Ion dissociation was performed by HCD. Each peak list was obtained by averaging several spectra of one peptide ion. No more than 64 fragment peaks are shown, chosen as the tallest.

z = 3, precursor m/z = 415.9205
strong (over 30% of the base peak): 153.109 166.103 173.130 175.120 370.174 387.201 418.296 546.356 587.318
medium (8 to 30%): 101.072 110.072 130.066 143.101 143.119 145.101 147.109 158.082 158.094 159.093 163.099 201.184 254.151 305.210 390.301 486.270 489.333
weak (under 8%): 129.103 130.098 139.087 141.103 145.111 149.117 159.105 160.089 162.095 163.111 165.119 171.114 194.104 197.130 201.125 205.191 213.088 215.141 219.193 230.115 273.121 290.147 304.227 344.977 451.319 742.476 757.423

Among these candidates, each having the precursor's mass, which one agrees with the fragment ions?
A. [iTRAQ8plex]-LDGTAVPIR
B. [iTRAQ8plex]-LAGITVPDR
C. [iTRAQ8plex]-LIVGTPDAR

B, i.e. [iTRAQ8plex]-LAGITVPDR.

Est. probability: 99%
Ion assignments:
175.120: y1
290.147: y2
387.201: y3
194.104: y3++
486.270: y4
587.318: y5
757.423: y7
418.296: b1
489.333: b2
546.356: b3
158.094: y1-NH3
273.121: y2-NH3
370.174: y3-NH3
742.476: b5-H2O
390.301: a1
143.119: internal GI-CO
171.114: internal GI
173.130: internal TV-CO
197.130: internal VP
201.125: internal TV
213.088: internal PD
215.141: internal IT
305.210: intact tag